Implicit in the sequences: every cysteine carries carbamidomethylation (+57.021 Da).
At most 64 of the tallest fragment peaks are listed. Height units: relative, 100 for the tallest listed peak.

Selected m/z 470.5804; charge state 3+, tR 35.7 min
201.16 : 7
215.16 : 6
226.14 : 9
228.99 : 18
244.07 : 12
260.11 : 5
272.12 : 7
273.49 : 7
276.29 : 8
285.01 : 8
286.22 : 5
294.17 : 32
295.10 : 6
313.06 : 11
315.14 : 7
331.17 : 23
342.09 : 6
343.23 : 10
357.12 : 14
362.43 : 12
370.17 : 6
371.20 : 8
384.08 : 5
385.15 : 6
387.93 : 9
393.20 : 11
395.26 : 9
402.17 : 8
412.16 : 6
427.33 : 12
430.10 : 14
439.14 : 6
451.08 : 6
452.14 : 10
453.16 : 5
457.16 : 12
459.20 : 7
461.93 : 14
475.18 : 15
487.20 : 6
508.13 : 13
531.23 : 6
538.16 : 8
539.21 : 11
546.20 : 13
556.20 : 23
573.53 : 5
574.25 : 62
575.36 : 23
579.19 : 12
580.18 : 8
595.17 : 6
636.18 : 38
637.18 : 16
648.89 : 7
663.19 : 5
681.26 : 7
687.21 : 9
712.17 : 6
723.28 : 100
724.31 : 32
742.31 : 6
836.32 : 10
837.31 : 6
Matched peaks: y_2 +FK 294.17; y_3 +V 393.20; y_4 +D 508.13; y_5 +A 579.19; y_6 +G 636.18; y_7 +S 723.28; y_7^2 362.43; y_8 +I 836.32; b_2 +DK 244.07; b_5 +GSS 475.18; b_6 +V 574.25; b_7 +I 687.21; b_8^2 +S 387.93; b_10^2 +GA 452.14; b_2-H2O 226.14; b_4-H2O 370.17; b_4-NH3 371.20; b_5-H2O 457.16; b_6-H2O 556.20; a_6 or y_11-H2O^2 546.20; b_6 M+1 575.36; y_6 M+1 637.18; y_7 M+1 724.31; y_8 M+1 837.31
Peptide matches:
1) DKGSSVISGADVFK	0.99
Modified residues: none | Calculated mass: 1408.7198 Da | Precursor error: -0.3 ppm | Intensity explained: 60% | Backbone bonds with an ion: 9 of 13 | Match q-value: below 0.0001 | Protein match: Alanine--tRNA ligase (alaS, O34526) | Residues: 381-394 | Protein's organism: Bacillus subtilis | Order not shown by the fragments: D1-K2, G3-S5, F13-K14

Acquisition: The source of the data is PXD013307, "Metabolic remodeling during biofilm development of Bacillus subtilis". Organism of origin: Bacillus subtilis subsp. subtilis NCIB 3610 = ATCC 6051 = DSM 10. Conditions of this sample: strain: NCIB 3610; material: pellicle biofilm cells; time: 32 h. The proteins had been digested by trypsin. Fragmentation: HCD. MS2 resolution: low (0.5 m/z tolerance).